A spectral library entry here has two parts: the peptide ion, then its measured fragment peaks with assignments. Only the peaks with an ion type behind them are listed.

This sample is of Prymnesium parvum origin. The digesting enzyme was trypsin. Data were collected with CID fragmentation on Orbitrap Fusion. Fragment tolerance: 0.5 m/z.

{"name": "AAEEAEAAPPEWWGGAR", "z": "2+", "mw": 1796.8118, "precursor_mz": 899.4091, "data": [[546.38, 0.025, "y5"], [583.27, 0.021, "b6-18"], [601.26, 0.023, "b6"], [654.34, 0.063, "b7-18"], [672.28, 0.125, "b7"], [725.38, 0.067, "b8-18"], [743.36, 0.624, "b8"], [840.35, 0.028, "b9"], [890.40, 0.025, "precursor-18^2"], [1055.55, 1.000, "y9"], [1126.61, 0.124, "y10"], [1197.63, 0.028, "y11"], [1252.65, 0.029, "b12"], [1326.63, 0.028, "y12"], [1438.65, 0.026, "b13"]]}
Assignment confidence: 0.99

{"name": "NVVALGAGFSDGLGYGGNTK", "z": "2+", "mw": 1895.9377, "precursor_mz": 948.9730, "data": [[313.21, 0.287, "b3"], [384.22, 0.222, "b4"], [476.29, 0.696, "y5"], [497.32, 0.248, "b5"], [608.38, 0.312, "b7-17 or y12^2"], [625.42, 0.324, "b7"], [639.40, 0.407, "y6"], [640.35, 0.207, "y6+i"], [696.40, 1.000, "y7"], [829.46, 0.306, "b9"], [866.44, 0.213, "y9"], [940.94, 0.752, "precursor-17^2"], [1068.49, 0.262, "y11"], [1201.67, 0.221, "b13"], [1400.63, 0.239, "y15"]]}
Assignment confidence: 0.99

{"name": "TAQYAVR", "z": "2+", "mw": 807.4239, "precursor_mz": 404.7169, "data": [[136.04, 0.034, "immonium Y"], [145.13, 0.265, "a2"], [173.16, 0.419, "b2"], [175.14, 0.197, "y1"], [274.21, 0.116, "y2"], [301.25, 0.130, "b3"], [318.69, 0.542, "y5^2"], [345.25, 0.183, "y3"], [395.69, 0.420, "precursor-18^2"], [464.12, 0.090, "b4"], [508.33, 0.644, "y4"], [535.23, 0.052, "b5"], [634.28, 0.080, "b6"], [636.37, 1.000, "y5"], [707.44, 0.028, "y6"]]}
Assignment confidence: 0.99

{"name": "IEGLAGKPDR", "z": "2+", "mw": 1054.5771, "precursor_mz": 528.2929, "data": [[175.10, 0.496, "y1"], [215.20, 0.448, "a2"], [243.16, 0.178, "b2"], [272.18, 0.268, "a3"], [300.10, 0.684, "b3"], [387.20, 0.613, "y3"], [407.21, 1.000, "y8^2"], [413.15, 0.171, "b4"], [466.16, 0.140, "b5-18"], [471.77, 0.201, "y9^2"], [515.18, 0.148, "y4"], [519.21, 0.571, "precursor-18^2"], [572.25, 0.873, "y5"], [573.38, 0.283, "y5+i"], [643.34, 0.863, "y6"], [644.30, 0.219, "y6+i"], [813.55, 0.885, "y8"], [814.42, 0.453, "y8+i"], [881.49, 0.448, "b9"], [882.54, 0.214, "b9+i"]]}
Assignment confidence: 0.99

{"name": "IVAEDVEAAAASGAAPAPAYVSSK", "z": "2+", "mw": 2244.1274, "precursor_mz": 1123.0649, "data": [[583.33, 0.033, "y5"], [751.43, 0.240, "y7"], [827.46, 0.018, "b8"], [870.59, 0.026, "a9"], [898.44, 0.067, "b9"], [919.51, 1.000, "y9"], [969.47, 0.098, "b10"], [990.57, 0.455, "y10"], [991.69, 0.019, "y10+i"], [1040.55, 0.158, "b11"], [1061.55, 0.088, "y11"], [1109.55, 0.018, "b12-18"], [1166.49, 0.029, "b13-18"], [1205.65, 0.210, "y13"], [1227.73, 0.021, "a14"], [1237.58, 0.070, "b14-18"], [1255.61, 0.282, "b14"], [1276.61, 0.122, "y14"], [1308.72, 0.103, "b15-18"], [1326.68, 0.611, "b15"], [1347.70, 0.096, "y15"], [1418.67, 0.037, "y16"], [1489.64, 0.025, "y17"], [1494.69, 0.091, "b17"], [1825.97, 0.031, "b20"], [1924.91, 0.113, "b21"]]}
Assignment confidence: 0.99

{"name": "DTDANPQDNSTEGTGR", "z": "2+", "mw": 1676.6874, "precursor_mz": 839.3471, "data": [[390.25, 0.159, "y4"], [403.25, 0.104, "b4"], [489.27, 0.142, "a5"], [517.21, 0.673, "b5"], [519.35, 0.087, "y5"], [581.27, 0.309, "y11^2"], [620.27, 0.138, "y6"], [638.25, 0.089, "y12^2"], [821.36, 0.743, "y8"], [830.64, 0.192, "precursor-18^2"], [1064.47, 0.218, "y10"], [1161.44, 1.000, "y11"], [1275.53, 0.110, "y12"], [1276.50, 0.075, "y12+i"], [1428.62, 0.158, "b14-18"], [1446.54, 0.118, "b14"]]}
Assignment confidence: 0.99